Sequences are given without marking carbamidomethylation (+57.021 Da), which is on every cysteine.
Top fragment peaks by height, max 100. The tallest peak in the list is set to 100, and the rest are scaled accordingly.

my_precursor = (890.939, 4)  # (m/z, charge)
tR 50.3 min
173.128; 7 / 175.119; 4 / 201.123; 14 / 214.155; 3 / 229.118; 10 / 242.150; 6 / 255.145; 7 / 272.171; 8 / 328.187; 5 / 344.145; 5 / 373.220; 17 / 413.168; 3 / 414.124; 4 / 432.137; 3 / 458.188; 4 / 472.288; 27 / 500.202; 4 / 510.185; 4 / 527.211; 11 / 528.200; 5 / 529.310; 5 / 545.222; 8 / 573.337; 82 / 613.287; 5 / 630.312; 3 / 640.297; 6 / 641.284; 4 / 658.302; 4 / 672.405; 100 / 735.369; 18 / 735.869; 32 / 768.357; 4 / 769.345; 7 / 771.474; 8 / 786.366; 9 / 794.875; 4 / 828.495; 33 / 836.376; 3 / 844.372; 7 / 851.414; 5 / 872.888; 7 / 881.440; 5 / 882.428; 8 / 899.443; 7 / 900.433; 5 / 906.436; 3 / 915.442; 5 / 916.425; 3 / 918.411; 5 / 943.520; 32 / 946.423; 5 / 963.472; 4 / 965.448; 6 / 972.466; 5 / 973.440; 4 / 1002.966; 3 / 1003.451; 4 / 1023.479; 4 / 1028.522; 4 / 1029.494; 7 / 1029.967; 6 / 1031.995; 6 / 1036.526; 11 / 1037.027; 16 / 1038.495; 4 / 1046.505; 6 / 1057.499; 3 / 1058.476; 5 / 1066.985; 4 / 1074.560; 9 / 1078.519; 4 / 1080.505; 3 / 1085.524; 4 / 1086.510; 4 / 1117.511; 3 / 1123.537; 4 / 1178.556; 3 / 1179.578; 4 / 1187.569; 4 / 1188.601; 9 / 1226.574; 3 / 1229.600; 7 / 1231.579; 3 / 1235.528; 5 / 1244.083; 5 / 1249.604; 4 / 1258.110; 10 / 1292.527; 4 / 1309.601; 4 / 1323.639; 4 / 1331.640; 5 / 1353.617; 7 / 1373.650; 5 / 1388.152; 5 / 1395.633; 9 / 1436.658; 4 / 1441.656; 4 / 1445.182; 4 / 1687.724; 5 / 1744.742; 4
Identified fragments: none made
Best hit: no reliable match
Neutral mass: 3559.727 Da

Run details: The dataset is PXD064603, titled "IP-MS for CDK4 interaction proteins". The sample comes from Homo sapiens. Conditions of this sample: strain: HEK-293T; material: cells; genotype: Flag empty vector; treatment: anti-Flag immunoprecipitation; time: 48 h after transfection; extract: Flag M2-agarose pull-down, SDS-PAGE. Protease: trypsin. Precursors were fragmented using HCD; instrument: Orbitrap Fusion Lumos.